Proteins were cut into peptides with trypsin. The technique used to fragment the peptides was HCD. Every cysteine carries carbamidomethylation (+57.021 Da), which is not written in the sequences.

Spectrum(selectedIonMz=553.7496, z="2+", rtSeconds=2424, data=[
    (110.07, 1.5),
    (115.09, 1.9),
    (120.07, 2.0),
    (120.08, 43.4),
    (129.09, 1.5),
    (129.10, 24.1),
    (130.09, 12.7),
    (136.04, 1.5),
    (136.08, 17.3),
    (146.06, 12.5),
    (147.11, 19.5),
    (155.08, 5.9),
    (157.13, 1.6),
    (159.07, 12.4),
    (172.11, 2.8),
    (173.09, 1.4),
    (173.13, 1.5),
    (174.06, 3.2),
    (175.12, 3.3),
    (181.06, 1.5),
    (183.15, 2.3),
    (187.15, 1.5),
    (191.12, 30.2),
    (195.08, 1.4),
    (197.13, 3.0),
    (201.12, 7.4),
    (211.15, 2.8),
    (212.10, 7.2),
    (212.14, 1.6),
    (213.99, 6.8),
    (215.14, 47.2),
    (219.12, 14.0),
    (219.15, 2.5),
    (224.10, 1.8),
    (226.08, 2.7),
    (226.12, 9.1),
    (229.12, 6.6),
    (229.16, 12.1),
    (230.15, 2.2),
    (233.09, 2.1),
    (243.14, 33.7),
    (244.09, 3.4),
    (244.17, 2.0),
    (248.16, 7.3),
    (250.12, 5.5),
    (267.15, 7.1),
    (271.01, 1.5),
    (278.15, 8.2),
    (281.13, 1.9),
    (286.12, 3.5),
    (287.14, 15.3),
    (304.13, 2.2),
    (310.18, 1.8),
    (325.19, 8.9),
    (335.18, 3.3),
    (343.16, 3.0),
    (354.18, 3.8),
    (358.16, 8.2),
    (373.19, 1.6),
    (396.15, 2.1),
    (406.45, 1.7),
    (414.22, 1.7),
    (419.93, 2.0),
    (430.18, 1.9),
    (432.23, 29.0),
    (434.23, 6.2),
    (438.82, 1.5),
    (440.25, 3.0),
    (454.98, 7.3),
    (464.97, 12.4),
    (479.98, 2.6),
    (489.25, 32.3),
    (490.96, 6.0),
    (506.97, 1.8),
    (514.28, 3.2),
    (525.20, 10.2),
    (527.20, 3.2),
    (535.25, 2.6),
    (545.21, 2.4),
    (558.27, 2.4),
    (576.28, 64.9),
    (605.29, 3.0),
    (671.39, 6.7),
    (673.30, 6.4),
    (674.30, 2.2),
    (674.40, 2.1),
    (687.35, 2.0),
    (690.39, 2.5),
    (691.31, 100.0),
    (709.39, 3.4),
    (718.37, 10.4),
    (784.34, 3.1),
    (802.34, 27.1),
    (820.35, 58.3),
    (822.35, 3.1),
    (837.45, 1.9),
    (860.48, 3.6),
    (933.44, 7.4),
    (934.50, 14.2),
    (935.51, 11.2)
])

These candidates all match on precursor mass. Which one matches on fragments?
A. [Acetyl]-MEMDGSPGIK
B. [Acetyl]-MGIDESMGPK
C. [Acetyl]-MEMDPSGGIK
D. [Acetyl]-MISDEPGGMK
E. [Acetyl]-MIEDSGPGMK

E; [Acetyl]-MIEDSGPGMK. For the b and y ions, the match counts are 3 for A, 5 for B, 3 for C, 8 for D and 11 for E.

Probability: 0.99
Peaks accounted for: y1 +K = 147.11; y2 +M = 278.15; y3 +G = 335.18; y4 +P = 432.23; y5 +G = 489.25; y6 +S = 576.28; y7 +D = 691.31; y8 +E = 820.35; y9 +I = 933.44; b1 +[Acetyl]-M = 174.06; b2 +I = 287.14; y1-H2O = 129.10; y1-NH3 = 130.09; y4-H2O = 414.22; y6-H2O = 558.27; y7-H2O = 673.30; y8-H2O = 802.34; a1 = 146.06; int(GP) = 155.08; int(GPG) = 212.10; int(IE-CO) = 215.14; int(IE) = 243.14; int(PGM) = 286.12; int(IED) = 358.16